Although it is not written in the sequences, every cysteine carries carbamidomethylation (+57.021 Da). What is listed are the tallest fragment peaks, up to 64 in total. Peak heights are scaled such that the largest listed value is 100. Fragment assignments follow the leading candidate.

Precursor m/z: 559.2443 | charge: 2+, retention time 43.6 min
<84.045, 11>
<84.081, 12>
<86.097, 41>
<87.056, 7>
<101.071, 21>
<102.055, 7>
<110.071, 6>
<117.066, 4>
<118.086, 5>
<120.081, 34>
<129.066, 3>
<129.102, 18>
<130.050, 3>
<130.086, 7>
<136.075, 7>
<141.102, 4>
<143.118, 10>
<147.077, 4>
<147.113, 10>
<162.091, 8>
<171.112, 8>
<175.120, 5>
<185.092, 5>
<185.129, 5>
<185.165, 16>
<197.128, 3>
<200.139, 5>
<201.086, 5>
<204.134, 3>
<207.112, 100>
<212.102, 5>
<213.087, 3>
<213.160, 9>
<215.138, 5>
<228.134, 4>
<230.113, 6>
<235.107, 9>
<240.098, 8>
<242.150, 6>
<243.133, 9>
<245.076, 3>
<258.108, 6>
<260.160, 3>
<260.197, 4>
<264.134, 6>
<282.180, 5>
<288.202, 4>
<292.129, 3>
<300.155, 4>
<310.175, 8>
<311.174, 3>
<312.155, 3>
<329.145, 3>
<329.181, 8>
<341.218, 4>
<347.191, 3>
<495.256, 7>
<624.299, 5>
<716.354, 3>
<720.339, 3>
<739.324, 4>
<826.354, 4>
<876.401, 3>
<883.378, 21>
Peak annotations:
mz,ion
147.113,y1 +K
310.175,y2 +Y
495.256,y4 +GQ
624.299,y5 +E
739.324,y6 +D
826.354,y7 +S
883.378,y8 +G
235.107,b2 +SF
292.129,b3 +G
129.102,y1-H2O
130.086,y1-NH3
207.112,a2
264.134,a3
84.045,imm. E-H2O
84.081,imm. K-NH3
101.071,imm. Q
102.055,imm. E
120.081,imm. F
136.075,imm. Y
Peptide: SFGSDEGQYK - confident, 99%
PTMs: none; Calculated mass: 1116.4724 Da; Intensity explained: 52%; Backbone bonds with an ion: 7 of 9; Protein match: Titin isoform X1 (ttn.2, A0AC58GHF7); Protein positions: 2217-2226; Protein's organism: Danio rerio; Observed mass: 1116.474 Da

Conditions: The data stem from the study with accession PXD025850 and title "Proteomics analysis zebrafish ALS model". Derived from Danio rerio. The digestion used trypsin. Spectrometer: Q Exactive.